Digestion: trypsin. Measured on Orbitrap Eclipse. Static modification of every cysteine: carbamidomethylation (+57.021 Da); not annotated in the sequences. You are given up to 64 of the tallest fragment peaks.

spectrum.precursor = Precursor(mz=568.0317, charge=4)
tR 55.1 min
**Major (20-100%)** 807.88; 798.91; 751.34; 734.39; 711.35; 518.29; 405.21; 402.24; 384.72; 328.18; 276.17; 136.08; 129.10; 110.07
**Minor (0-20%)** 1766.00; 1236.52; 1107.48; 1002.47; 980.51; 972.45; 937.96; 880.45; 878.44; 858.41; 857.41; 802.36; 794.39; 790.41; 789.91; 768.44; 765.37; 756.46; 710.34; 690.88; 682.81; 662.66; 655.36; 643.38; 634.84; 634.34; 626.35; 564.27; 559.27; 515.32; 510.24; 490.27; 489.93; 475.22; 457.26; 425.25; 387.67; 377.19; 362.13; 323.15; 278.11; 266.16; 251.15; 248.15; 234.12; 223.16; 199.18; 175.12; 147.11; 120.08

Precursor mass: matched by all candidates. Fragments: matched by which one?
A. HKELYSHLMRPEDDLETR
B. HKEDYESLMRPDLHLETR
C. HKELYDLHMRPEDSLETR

B: HKEDYESLMRPDLHLETR.

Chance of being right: 0.99
Identified fragments: 110.07 -> immonium H, 136.08 -> immonium Y, 175.12 -> y1, 223.16 -> internal LH-CO, 248.15 -> b2-H2O, 251.15 -> internal LH, 266.16 -> b2, 276.17 -> y2, 328.18 -> y5^2, 377.19 -> b3-H2O, 384.72 -> y6^2, 405.21 -> y3, 489.93 -> y12^3, 490.27 -> y12^3 M+1, 510.24 -> b4, 518.29 -> y4, 634.34 -> y10^2, 634.84 -> y10^2 M+1, 655.36 -> y5, 690.88 -> y11^2, 734.39 -> y12^2, 751.34 -> b12^2, 768.44 -> y6, 789.91 -> y13-H2O^2, 790.41 -> y13-NH3^2, 798.91 -> y13^2, 807.88 -> b13^2, 880.45 -> y14^2, 937.96 -> y15^2, 980.51 -> y8, 1002.47 -> y16^2